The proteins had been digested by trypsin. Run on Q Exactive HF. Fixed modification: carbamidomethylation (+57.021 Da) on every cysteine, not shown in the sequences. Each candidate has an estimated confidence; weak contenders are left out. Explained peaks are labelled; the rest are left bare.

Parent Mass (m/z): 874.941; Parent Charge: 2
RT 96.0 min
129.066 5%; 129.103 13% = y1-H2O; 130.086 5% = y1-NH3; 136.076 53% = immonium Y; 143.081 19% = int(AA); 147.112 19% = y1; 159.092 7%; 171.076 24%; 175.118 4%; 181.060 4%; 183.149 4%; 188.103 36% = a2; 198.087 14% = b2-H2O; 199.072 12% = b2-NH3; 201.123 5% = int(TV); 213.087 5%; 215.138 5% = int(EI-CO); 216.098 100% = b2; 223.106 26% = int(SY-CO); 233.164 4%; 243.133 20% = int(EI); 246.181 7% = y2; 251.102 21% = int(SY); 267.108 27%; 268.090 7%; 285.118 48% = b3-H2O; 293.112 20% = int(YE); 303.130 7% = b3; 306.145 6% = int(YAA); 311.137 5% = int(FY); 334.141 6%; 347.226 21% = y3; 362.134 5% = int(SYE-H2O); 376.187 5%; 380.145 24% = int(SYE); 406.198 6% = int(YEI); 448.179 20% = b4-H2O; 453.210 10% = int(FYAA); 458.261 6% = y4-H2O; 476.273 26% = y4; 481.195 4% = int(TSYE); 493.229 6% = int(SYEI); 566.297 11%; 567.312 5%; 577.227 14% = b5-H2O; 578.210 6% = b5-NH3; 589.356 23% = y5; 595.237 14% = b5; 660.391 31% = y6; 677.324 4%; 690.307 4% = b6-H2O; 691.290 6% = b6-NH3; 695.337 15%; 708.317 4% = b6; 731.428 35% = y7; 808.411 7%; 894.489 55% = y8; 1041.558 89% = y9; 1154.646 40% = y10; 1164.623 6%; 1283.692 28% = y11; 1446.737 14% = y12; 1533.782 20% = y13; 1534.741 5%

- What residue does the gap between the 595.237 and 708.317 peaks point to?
  The gap comes to 113.080. The residue that fits is leucine or isoleucine (L/I), residue mass 113.084.

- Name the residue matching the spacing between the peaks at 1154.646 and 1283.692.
  Peak-to-peak difference 129.046; matches glutamate (E), residue mass 129.043.

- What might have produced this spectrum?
  NTSYEIFYAALETVK
Confidence: 99%
Lower-ranked matches: none close